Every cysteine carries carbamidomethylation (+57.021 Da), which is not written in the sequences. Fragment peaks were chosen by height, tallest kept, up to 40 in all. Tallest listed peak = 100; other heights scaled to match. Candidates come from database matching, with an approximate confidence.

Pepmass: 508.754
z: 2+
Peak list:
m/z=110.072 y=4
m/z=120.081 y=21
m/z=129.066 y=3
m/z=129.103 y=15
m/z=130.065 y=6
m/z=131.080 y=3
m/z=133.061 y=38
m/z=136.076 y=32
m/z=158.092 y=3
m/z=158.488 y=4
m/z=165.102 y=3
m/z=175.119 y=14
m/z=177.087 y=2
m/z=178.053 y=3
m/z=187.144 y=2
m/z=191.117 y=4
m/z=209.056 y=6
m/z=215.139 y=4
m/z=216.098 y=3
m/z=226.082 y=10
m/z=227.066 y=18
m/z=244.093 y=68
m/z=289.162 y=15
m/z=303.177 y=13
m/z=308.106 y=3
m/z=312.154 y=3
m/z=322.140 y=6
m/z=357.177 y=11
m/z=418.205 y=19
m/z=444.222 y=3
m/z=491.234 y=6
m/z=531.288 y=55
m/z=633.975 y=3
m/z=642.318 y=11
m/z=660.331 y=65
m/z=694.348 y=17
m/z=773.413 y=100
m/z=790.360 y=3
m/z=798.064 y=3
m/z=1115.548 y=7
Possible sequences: {"DQLELENR": "99%"}
Mods: none | Chemical formula: C41H69N13O17 | Theoretical neutral mass: 1015.4934 Da | Protein: Cell shape-determining protein MreC (mreC, P16926) | Residues: 71-78 | Protein's organism: Escherichia coli | Neutral mass: 1015.493 Da | Order not fixed by the main ion series: D1-Q2
Labelled peaks: 175.12 [y1]; 289.16 [y2]; 418.21 [y3]; 531.29 [y4]; 660.33 [y5]; 773.41 [y6]; 244.09 [b2]; 357.18 [b3]; 158.09 [y1-NH3]; 642.32 [y5-H2O]; 226.08 [b2-H2O]; 227.07 [b2-NH3]; 216.10 [a2]

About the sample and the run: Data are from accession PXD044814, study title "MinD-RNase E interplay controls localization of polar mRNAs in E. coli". Sample species: Escherichia coli. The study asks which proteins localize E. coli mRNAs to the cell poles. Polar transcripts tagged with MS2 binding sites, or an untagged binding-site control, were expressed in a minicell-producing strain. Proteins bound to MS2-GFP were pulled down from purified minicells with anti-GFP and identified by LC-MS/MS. Experimental condition: strain: chi1488 (minicell-producing); material: minicells (cell poles); extract: anti-GFP pull-down of MS2-GFP-bound RNA, on-bead tryptic digest. Digestion protease: trypsin. Recorded on Q Exactive Plus. Where isotope peaks gave a fragment's charge, it was converted to its singly charged m/z.